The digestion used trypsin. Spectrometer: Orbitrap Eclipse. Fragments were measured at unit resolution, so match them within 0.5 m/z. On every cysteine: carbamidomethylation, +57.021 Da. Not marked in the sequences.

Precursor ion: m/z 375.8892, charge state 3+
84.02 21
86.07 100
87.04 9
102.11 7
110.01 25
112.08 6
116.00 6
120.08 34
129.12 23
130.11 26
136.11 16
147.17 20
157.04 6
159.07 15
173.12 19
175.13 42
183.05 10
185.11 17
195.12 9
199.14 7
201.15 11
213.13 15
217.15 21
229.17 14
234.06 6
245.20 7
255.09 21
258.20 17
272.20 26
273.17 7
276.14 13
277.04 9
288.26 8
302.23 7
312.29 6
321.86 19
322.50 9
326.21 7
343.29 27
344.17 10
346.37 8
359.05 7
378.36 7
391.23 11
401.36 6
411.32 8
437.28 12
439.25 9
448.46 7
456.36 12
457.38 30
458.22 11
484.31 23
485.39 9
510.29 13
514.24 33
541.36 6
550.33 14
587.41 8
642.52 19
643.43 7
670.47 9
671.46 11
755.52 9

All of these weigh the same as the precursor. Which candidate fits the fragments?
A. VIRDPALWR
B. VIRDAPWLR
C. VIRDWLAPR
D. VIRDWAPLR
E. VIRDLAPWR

Best fit: C

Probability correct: 99%
Peak labels: 86.07 imm(L/I), 157.04 y1-H2O, 159.07 imm(W), 175.13 y1, 185.11 a2 or b3^2, 213.13 b2, 272.20 y2, 321.86 y5^2, 326.21 y3-NH3, 343.29 y3, 448.46 y7-H2O^2, 456.36 y4, 457.38 y7^2, 484.31 b4, 485.39 b4 13C, 514.24 y8^2, 670.47 b5